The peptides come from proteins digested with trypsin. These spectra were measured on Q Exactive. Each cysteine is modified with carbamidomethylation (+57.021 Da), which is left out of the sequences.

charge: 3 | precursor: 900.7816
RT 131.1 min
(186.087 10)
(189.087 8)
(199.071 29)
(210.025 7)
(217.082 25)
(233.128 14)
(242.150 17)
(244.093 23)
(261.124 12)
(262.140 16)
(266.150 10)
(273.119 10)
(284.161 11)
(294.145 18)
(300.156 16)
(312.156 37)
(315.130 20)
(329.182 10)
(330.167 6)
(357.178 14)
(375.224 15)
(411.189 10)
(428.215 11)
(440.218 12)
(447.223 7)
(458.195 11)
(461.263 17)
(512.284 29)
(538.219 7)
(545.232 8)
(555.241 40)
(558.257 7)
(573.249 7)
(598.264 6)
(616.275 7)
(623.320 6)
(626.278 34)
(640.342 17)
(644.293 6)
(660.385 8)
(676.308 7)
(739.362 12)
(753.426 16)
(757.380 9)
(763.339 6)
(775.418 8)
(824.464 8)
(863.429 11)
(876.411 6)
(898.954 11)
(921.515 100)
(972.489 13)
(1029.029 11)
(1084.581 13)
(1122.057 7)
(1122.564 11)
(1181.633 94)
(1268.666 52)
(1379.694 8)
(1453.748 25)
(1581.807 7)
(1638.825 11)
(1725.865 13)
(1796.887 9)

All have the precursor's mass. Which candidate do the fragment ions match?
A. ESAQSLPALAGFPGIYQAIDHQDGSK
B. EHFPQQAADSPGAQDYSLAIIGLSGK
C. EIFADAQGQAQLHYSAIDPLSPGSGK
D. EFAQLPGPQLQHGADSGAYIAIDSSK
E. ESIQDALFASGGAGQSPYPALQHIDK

E, that is, ESIQDALFASGGAGQSPYPALQHIDK.

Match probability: 99%
Annotated peaks: {"262.140": "y2", "375.224": "y3", "512.284": "y4", "640.342": "y5", "753.426": "y6", "824.464": "y7", "921.515": "y8", "461.263": "y8(2+)", "1084.581": "y9", "1181.633": "y10", "1268.666": "y11", "1453.748": "y13", "1581.807": "y15", "1638.825": "y16", "1725.865": "y17", "863.429": "y17(2+)", "1796.887": "y18", "898.954": "y18(2+)", "972.489": "y19(2+)", "1029.029": "y20(2+)", "1122.057": "y22(2+)", "217.082": "b2", "330.167": "b3", "573.249": "b5", "644.293": "b6", "757.380": "b7", "623.320": "y5-NH3", "1379.694": "y12-NH3", "199.071": "b2-H2O", "312.156": "b3-H2O", "440.218": "b4-H2O", "555.241": "b5-H2O", "626.278": "b6-H2O", "739.362": "b7-H2O", "189.087": "a2", "186.087": "internal-GQ", "233.128": "internal-PY-CO", "242.150": "internal-IQ", "244.093": "internal-QD", "261.124": "internal-PY", "273.119": "internal-GQS", "300.156": "internal-DAL", "315.130": "internal-QDA", "329.182": "internal-SIQ", "357.178": "internal-IQD", "428.215": "internal-IQDA", "447.223": "internal-DALF", "660.385": "internal-PALQHI", "1122.564": "y22(2+) 13C"}